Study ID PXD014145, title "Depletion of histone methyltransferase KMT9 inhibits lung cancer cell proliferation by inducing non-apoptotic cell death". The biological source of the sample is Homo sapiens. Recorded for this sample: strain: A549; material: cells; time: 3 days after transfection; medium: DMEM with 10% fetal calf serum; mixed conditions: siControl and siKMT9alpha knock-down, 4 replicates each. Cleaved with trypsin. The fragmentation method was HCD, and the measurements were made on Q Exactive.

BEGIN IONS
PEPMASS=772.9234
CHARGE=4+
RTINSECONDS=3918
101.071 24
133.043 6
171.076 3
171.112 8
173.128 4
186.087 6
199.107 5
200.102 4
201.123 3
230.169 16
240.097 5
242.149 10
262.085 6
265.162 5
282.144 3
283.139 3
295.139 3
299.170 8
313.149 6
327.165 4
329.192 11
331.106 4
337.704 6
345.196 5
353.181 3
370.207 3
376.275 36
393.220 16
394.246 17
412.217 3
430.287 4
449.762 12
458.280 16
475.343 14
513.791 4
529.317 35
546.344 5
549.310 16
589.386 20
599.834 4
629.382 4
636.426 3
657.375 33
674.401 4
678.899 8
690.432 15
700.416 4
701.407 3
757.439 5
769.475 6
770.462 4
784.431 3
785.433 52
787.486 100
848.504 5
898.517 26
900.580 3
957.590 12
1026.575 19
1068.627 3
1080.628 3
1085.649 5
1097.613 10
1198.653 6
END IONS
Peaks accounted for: y5 = 787.486, b5 = 785.433, y1 = 376.275, b3 = 529.317, b4 = 657.375, b6 = 898.517, Q immonium = 101.071, y3 = 589.386, b7 = 1026.575, y5^2+ = 394.246, cleaved tag = 230.169, b2 = 458.280, y4 = 690.432, y2 = 475.343, y7 = 957.590, int. QL = 242.149, b8 = 1097.613, int. IQG = 299.170, int. LG = 171.112, b9 = 1198.653, int. QG = 186.087, C(cam) immonium = 133.043, int. PTN = 313.149, y5-H2O = 769.475, int. TC(cam) = 262.085, int. PT = 199.107, b1 = 345.196, a5 = 757.439, y8 = 1085.649, int. AQ = 200.102, y5-NH3 = 770.462, int. SL-CO = 173.128, a4 = 629.382, a2 = 430.287, int. SL = 201.123, int. PTN-H2O = 295.139, int. PTNV = 412.217, y8-NH3 = 1068.627, int. QQL = 370.207
Peptide: (tmt)-DIAQQLQATC(cam)TSLGSSIQGLPTNVK(tmt) (very high, 99%)
Mods: a TMT 6/10/11-plex tag on the N-terminus, carbamidomethylation on C10 and a TMT 6/10/11-plex tag on K25 | Chemical formula: C126[13C]8H228N34[15N]2O44S | Monoisotopic mass: 3087.6640 Da | Cleavages seen: 16 of 24 | Protein: Perilipin-3 (PLIN3, O60664) | Position in protein: 332-356